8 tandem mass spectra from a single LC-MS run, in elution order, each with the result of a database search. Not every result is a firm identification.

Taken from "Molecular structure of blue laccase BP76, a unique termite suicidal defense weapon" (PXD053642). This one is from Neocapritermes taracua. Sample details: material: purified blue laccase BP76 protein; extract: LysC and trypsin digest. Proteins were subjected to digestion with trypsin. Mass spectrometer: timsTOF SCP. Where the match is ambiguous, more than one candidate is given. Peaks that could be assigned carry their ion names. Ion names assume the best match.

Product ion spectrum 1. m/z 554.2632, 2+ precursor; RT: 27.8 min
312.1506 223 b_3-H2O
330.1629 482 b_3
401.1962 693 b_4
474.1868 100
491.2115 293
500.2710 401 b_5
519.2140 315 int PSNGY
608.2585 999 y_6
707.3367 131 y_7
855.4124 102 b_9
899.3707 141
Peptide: DTIAVPSNGYA [90%]
Elemental formula: C48H74N12O18
Backbone bonds with an ion: 4 of 10

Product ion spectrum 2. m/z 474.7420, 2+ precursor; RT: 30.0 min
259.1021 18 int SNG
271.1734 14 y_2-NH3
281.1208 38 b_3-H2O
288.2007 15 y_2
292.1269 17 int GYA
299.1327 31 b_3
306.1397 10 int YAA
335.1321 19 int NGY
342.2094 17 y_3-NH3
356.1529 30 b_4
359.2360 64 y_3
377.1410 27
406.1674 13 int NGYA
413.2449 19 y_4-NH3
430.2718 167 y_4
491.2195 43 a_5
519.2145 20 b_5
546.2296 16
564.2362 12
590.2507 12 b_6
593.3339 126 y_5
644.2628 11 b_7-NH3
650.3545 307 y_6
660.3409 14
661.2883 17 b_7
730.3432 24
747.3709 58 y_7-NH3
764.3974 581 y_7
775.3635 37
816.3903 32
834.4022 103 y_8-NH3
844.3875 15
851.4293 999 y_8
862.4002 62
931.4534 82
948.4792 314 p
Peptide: PSNGYAAIR [99%]
Elemental formula: C41H65N13O13
Backbone bonds with an ion: 7 of 8

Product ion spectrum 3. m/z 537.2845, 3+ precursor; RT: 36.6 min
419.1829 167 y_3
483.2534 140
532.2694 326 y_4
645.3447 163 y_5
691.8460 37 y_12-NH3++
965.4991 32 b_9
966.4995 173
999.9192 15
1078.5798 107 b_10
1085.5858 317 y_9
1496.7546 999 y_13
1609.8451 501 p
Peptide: LPGQEPIT[Dehydrated]FLLEDR [35%]

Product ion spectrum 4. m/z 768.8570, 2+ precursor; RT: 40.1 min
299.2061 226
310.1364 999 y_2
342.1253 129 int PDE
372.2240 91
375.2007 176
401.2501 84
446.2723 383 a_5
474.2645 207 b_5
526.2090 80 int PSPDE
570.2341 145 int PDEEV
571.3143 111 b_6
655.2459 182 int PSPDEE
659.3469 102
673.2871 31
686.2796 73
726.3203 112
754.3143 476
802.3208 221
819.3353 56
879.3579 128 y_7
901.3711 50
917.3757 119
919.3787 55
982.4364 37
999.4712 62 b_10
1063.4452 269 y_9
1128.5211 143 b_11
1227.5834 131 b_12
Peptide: GLGVFPSPDEEVYQ [90%]
Elemental formula: C70H101N15O24
Backbone bonds with an ion: 6 of 13

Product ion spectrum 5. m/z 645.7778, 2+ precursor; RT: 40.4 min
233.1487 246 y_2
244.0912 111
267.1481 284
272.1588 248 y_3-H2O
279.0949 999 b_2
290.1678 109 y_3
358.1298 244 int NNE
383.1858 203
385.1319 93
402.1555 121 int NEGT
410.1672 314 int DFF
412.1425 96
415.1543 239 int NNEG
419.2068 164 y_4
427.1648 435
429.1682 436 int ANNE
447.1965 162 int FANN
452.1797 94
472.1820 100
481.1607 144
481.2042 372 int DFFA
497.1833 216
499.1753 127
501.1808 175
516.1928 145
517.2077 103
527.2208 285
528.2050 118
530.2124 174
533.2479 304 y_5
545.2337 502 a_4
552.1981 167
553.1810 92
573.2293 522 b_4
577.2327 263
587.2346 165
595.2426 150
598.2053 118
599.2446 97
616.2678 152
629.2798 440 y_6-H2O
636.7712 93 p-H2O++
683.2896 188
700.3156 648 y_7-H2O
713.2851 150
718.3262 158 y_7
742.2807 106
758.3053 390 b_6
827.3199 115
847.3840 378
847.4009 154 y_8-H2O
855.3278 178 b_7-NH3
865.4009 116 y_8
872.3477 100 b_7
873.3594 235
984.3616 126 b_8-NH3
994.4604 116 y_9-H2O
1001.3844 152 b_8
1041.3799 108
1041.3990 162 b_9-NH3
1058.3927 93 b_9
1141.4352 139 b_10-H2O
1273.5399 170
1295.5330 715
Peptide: YDFFANNEGTL [99%]
Elemental formula: C59H79N13O20
Backbone bonds with an ion: 7 of 10

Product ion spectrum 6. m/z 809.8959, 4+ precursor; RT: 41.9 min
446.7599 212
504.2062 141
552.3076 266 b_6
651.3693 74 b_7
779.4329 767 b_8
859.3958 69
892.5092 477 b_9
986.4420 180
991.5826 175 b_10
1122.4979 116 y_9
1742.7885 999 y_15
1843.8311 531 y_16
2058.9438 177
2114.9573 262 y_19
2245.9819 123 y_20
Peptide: VPLGANVQIVMGDVTPASDLHHPFHLHGYD [90%]
Elemental formula: C146H218N40O42S
Backbone bonds with an ion: 9 of 29

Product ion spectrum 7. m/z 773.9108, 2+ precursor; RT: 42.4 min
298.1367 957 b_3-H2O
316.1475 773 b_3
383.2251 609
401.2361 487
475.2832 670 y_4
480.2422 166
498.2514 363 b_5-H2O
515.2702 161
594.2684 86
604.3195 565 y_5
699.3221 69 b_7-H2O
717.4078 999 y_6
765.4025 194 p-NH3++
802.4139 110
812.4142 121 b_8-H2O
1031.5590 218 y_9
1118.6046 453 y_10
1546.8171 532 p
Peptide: LDSISSNLLETNLK [90%]
Elemental formula: C66H115N17O25
Backbone bonds with an ion: 6 of 13

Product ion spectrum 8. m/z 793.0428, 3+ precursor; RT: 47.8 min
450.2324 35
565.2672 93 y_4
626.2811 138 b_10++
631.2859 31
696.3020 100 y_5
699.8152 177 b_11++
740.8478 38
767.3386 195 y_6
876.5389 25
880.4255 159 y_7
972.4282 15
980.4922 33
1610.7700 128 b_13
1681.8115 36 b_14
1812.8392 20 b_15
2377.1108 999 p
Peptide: HPFHLHGYDFFVIAMDQFR [90%]
Elemental formula: C114H153N29O26S
Backbone bonds with an ion: 6 of 18